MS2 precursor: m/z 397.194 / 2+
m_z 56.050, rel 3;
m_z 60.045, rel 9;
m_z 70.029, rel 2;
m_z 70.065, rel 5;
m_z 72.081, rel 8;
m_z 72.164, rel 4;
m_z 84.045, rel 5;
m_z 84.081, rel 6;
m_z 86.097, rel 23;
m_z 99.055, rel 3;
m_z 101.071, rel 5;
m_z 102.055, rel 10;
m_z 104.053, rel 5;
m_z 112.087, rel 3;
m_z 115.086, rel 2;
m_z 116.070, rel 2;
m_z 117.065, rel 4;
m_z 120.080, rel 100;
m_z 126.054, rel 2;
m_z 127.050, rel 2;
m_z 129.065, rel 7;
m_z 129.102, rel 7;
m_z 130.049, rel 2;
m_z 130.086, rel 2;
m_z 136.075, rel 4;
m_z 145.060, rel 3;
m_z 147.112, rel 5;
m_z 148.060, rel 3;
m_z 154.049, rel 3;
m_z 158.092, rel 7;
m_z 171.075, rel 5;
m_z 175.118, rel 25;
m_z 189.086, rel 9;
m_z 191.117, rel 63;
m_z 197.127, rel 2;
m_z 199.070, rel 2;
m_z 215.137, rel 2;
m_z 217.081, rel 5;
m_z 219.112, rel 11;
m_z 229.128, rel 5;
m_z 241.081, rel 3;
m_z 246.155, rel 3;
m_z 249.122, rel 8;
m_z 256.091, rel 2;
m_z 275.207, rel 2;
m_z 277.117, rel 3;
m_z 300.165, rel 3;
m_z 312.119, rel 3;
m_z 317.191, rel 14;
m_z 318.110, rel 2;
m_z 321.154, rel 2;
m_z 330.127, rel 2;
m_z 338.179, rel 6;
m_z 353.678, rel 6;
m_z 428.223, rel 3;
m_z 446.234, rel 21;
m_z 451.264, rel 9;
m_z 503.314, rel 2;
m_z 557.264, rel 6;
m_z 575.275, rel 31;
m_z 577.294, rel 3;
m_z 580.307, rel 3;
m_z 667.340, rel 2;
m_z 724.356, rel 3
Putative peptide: AFEEAAR 0.99
Molecular formula: C34H52N10O12; Calculated monoisotopic mass: 792.3766 Da; Intensity explained: 64%; Protein: Uncharacterized protein (NITMOv2_4828, A0A0K2GJT0); Residues: 104-110; Species: Nitrospira moscoviensis; Precursor neutral mass: 792.373 Da
What each peak is:
m_z 56.050, rel 3, ann none;
m_z 60.045, rel 9, ann none;
m_z 70.029, rel 2, ann none;
m_z 70.065, rel 5, ann none;
m_z 72.081, rel 8, ann none;
m_z 72.164, rel 4, ann none;
m_z 84.045, rel 5, ann Imm-E-H2O;
m_z 84.081, rel 6, ann none;
m_z 86.097, rel 23, ann none;
m_z 99.055, rel 3, ann none;
m_z 101.071, rel 5, ann none;
m_z 102.055, rel 10, ann Imm-E;
m_z 104.053, rel 5, ann none;
m_z 112.087, rel 3, ann Imm-R-NH3;
m_z 115.086, rel 2, ann none;
m_z 116.070, rel 2, ann none;
m_z 117.065, rel 4, ann none;
m_z 120.080, rel 100, ann Imm-F;
m_z 126.054, rel 2, ann none;
m_z 127.050, rel 2, ann none;
m_z 129.065, rel 7, ann none;
m_z 129.102, rel 7, ann none;
m_z 130.049, rel 2, ann none;
m_z 130.086, rel 2, ann none;
m_z 136.075, rel 4, ann none;
m_z 145.060, rel 3, ann none;
m_z 147.112, rel 5, ann none;
m_z 148.060, rel 3, ann none;
m_z 154.049, rel 3, ann none;
m_z 158.092, rel 7, ann y1-NH3;
m_z 171.075, rel 5, ann none;
m_z 175.118, rel 25, ann y1;
m_z 189.086, rel 9, ann none;
m_z 191.117, rel 63, ann a2;
m_z 197.127, rel 2, ann none;
m_z 199.070, rel 2, ann none;
m_z 215.137, rel 2, ann none;
m_z 217.081, rel 5, ann none;
m_z 219.112, rel 11, ann b2;
m_z 229.128, rel 5, ann y2-NH3;
m_z 241.081, rel 3, ann none;
m_z 246.155, rel 3, ann y2;
m_z 249.122, rel 8, ann FE-CO internal;
m_z 256.091, rel 2, ann none;
m_z 275.207, rel 2, ann none;
m_z 277.117, rel 3, ann FE internal;
m_z 300.165, rel 3, ann y3-NH3;
m_z 312.119, rel 3, ann EEA-H2O internal;
m_z 317.191, rel 14, ann y3;
m_z 318.110, rel 2, ann none;
m_z 321.154, rel 2, ann none;
m_z 330.127, rel 2, ann EEA internal;
m_z 338.179, rel 6, ann none;
m_z 353.678, rel 6, ann none;
m_z 428.223, rel 3, ann y4-H2O;
m_z 446.234, rel 21, ann y4;
m_z 451.264, rel 9, ann none;
m_z 503.314, rel 2, ann none;
m_z 557.264, rel 6, ann y5-H2O;
m_z 575.275, rel 31, ann y5;
m_z 577.294, rel 3, ann none;
m_z 580.307, rel 3, ann none;
m_z 667.340, rel 2, ann none;
m_z 724.356, rel 3, ann none

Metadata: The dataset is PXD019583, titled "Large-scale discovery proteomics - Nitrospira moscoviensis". Source species: Nitrospira moscoviensis. Sample details: run type: fraction series; strain: M-1; genome: NZ_CP011801.1; material: cells; medium: NOB mineral salts medium with nitrite; setting: membrane bioreactor, steady state; extract: soluble protein fraction, high pH reversed-phase fractionated; fraction: high pH fraction 1. The enzyme used for digestion was trypsin. The data come from Q Exactive.